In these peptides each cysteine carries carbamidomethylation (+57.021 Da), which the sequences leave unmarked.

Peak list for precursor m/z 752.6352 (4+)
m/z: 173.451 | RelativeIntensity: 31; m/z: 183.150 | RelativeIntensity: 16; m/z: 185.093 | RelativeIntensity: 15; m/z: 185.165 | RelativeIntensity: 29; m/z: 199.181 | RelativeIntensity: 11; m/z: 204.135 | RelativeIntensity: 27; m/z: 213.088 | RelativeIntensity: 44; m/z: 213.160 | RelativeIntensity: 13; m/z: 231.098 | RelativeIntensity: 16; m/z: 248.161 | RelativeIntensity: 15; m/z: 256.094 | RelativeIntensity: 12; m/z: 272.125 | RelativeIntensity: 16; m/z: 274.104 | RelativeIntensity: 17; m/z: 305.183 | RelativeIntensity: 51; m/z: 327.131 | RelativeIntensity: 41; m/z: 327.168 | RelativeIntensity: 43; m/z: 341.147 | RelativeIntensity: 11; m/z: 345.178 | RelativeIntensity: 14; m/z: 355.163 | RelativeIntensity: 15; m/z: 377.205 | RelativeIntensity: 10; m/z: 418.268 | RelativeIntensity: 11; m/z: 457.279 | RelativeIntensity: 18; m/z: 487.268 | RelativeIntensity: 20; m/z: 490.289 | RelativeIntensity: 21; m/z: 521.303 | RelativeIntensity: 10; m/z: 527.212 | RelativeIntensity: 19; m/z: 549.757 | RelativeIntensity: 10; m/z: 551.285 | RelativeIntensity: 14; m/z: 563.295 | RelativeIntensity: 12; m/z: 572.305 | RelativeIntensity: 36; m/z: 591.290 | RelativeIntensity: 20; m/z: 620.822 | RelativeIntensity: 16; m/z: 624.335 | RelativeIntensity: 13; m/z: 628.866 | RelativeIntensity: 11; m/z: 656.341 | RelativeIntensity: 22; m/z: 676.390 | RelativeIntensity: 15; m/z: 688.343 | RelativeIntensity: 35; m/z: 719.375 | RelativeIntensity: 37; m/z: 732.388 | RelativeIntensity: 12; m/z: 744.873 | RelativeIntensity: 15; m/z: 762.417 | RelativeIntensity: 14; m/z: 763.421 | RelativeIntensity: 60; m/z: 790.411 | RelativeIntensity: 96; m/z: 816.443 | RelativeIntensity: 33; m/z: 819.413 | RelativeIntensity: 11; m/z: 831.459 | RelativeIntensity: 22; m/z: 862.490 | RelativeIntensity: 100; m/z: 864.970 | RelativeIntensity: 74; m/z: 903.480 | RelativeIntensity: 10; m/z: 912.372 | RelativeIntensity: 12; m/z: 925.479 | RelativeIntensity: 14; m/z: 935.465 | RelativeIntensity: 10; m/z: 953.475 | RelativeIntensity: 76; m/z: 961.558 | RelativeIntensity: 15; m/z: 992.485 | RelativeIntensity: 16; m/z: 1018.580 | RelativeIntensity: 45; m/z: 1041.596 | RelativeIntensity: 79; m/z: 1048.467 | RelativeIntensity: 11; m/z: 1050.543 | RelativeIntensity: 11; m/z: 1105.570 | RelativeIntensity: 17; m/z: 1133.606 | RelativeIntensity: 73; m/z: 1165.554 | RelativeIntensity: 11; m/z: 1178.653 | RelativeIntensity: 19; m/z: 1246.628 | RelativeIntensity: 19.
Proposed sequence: KGSAIDFAYPDNPPENLHPIVENAITGK
ID confidence: secure
Mass error: +1.0 ppm | Intensity explained: 56% | Backbone bonds with an ion: 15 of 27 | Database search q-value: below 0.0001 | Protein: Autotransporter beta-domain protein (HMPREF0397_0488, D5RBA3) | Protein positions: 450-477 | Protein's organism: Fusobacterium nucleatum
Fragment assignments:
m/z: 173.451 | RelativeIntensity: 31 | annotation: n/a; m/z: 183.150 | RelativeIntensity: 16 | annotation: n/a; m/z: 185.093 | RelativeIntensity: 15 | annotation: int. PD-CO; m/z: 185.165 | RelativeIntensity: 29 | annotation: int. IV-CO; m/z: 199.181 | RelativeIntensity: 11 | annotation: n/a; m/z: 204.135 | RelativeIntensity: 27 | annotation: y2; m/z: 213.088 | RelativeIntensity: 44 | annotation: int. PD; m/z: 213.160 | RelativeIntensity: 13 | annotation: int. IV; m/z: 231.098 | RelativeIntensity: 16 | annotation: n/a; m/z: 248.161 | RelativeIntensity: 15 | annotation: n/a; m/z: 256.094 | RelativeIntensity: 12 | annotation: n/a; m/z: 272.125 | RelativeIntensity: 16 | annotation: n/a; m/z: 274.104 | RelativeIntensity: 17 | annotation: n/a; m/z: 305.183 | RelativeIntensity: 51 | annotation: y3; m/z: 327.131 | RelativeIntensity: 41 | annotation: int. PDN; m/z: 327.168 | RelativeIntensity: 43 | annotation: b4-NH3; m/z: 341.147 | RelativeIntensity: 11 | annotation: int. PEN; m/z: 345.178 | RelativeIntensity: 14 | annotation: n/a; m/z: 355.163 | RelativeIntensity: 15 | annotation: n/a; m/z: 377.205 | RelativeIntensity: 10 | annotation: n/a; m/z: 418.268 | RelativeIntensity: 11 | annotation: y4; m/z: 457.279 | RelativeIntensity: 18 | annotation: b5; m/z: 487.268 | RelativeIntensity: 20 | annotation: n/a; m/z: 490.289 | RelativeIntensity: 21 | annotation: n/a; m/z: 521.303 | RelativeIntensity: 10 | annotation: y10 2+; m/z: 527.212 | RelativeIntensity: 19 | annotation: n/a; m/z: 549.757 | RelativeIntensity: 10 | annotation: n/a; m/z: 551.285 | RelativeIntensity: 14 | annotation: int. PPENL; m/z: 563.295 | RelativeIntensity: 12 | annotation: n/a; m/z: 572.305 | RelativeIntensity: 36 | annotation: b6; m/z: 591.290 | RelativeIntensity: 20 | annotation: int. PENLH; m/z: 620.822 | RelativeIntensity: 16 | annotation: n/a; m/z: 624.335 | RelativeIntensity: 13 | annotation: int. PIVENA; m/z: 628.866 | RelativeIntensity: 11 | annotation: n/a; m/z: 656.341 | RelativeIntensity: 22 | annotation: n/a; m/z: 676.390 | RelativeIntensity: 15 | annotation: n/a; m/z: 688.343 | RelativeIntensity: 35 | annotation: int. PPENLH; m/z: 719.375 | RelativeIntensity: 37 | annotation: b7; m/z: 732.388 | RelativeIntensity: 12 | annotation: y7; m/z: 744.873 | RelativeIntensity: 15 | annotation: n/a; m/z: 762.417 | RelativeIntensity: 14 | annotation: a8; m/z: 763.421 | RelativeIntensity: 60 | annotation: n/a; m/z: 790.411 | RelativeIntensity: 96 | annotation: b8; m/z: 816.443 | RelativeIntensity: 33 | annotation: y15 2+; m/z: 819.413 | RelativeIntensity: 11 | annotation: n/a; m/z: 831.459 | RelativeIntensity: 22 | annotation: y8; m/z: 862.490 | RelativeIntensity: 100 | annotation: n/a; m/z: 864.970 | RelativeIntensity: 74 | annotation: y16 2+; m/z: 903.480 | RelativeIntensity: 10 | annotation: n/a; m/z: 912.372 | RelativeIntensity: 12 | annotation: n/a; m/z: 925.479 | RelativeIntensity: 14 | annotation: a9; m/z: 935.465 | RelativeIntensity: 10 | annotation: b26 3+; m/z: 953.475 | RelativeIntensity: 76 | annotation: b9; m/z: 961.558 | RelativeIntensity: 15 | annotation: n/a; m/z: 992.485 | RelativeIntensity: 16 | annotation: n/a; m/z: 1018.580 | RelativeIntensity: 45 | annotation: n/a; m/z: 1041.596 | RelativeIntensity: 79 | annotation: y10; m/z: 1048.467 | RelativeIntensity: 11 | annotation: n/a; m/z: 1050.543 | RelativeIntensity: 11 | annotation: n/a; m/z: 1105.570 | RelativeIntensity: 17 | annotation: n/a; m/z: 1133.606 | RelativeIntensity: 73 | annotation: n/a; m/z: 1165.554 | RelativeIntensity: 11 | annotation: b11; m/z: 1178.653 | RelativeIntensity: 19 | annotation: y11; m/z: 1246.628 | RelativeIntensity: 19 | annotation: n/a.
Looks chimeric with: ESGVDGVVSSVLETK (2+, m/z 753.39): y2 248.161, b3 274.104, y3 377.205, y4 490.289, y6 676.390, y7 763.421, y8 862.490, y9 961.558, y10 1018.580, y11 1133.606

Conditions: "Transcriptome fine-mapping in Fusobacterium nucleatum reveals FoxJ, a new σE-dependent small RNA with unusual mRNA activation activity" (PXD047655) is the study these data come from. The origin of the sample is Fusobacterium nucleatum subsp. nucleatum ATCC 23726. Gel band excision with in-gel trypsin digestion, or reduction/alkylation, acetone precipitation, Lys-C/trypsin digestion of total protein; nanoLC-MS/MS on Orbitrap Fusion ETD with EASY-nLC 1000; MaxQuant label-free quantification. The sample: strain: ATCC 23726; material: cells; genome: NZ_CP028109.1. The digestion used trypsin. Spectra were recorded on Orbitrap Fusion using HCD fragmentation.